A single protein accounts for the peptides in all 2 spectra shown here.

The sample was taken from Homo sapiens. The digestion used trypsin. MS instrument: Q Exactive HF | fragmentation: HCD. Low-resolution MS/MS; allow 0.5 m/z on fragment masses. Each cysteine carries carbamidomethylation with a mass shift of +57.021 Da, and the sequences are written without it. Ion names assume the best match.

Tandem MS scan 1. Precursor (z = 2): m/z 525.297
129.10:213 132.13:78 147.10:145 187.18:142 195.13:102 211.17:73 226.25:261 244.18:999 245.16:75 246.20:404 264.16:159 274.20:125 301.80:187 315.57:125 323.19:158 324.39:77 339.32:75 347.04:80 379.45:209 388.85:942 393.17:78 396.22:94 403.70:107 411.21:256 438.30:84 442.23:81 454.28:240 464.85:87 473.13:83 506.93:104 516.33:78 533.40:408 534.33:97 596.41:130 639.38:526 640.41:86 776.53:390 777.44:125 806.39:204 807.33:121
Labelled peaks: y1 at 147.10, y2 at 244.18, y4 at 454.28, y6 at 639.38, y7 at 776.53, y7²⁺ at 388.85, b2 at 274.20, b3 at 411.21, b5 at 596.41, b7 at 806.39, b7²⁺ at 403.70, y1-H2O at 129.10, y2-H2O at 226.25, y3-H2O at 339.32, b3-H2O at 393.17, a2 at 246.20, precursor-H2O²⁺ at 516.33, y6 iso1 at 640.41, y7 iso1 at 777.44, b7 iso1 at 807.33
Match: SWHGKPLPK
Assignment confidence: 99%

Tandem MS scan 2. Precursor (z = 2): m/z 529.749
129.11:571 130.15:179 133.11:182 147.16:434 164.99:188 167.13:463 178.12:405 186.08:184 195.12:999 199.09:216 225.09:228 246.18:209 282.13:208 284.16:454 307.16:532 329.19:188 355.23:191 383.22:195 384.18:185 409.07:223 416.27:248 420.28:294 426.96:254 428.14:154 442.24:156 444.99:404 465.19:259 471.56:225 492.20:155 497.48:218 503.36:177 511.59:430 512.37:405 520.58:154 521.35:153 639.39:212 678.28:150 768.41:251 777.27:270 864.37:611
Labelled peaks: y1 at 147.16, y2 at 307.16, y3 at 420.28, y5 at 678.28, y6 at 777.27, y7 at 864.37, b2 at 195.12, b3 at 282.13, b6 at 639.39, y1-H2O at 129.11, b5-H2O at 492.20, a2 at 167.13, precursor-H2O²⁺ at 520.58
Match: GHSVEELCK
Assignment confidence: 99%

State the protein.
Transketolase (TKT, P29401).

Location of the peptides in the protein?
GHSVEELCK (218-226), SWHGKPLPK (256-264).

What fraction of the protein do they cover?
The peptides include 18 of the 623 residues of the protein (3%).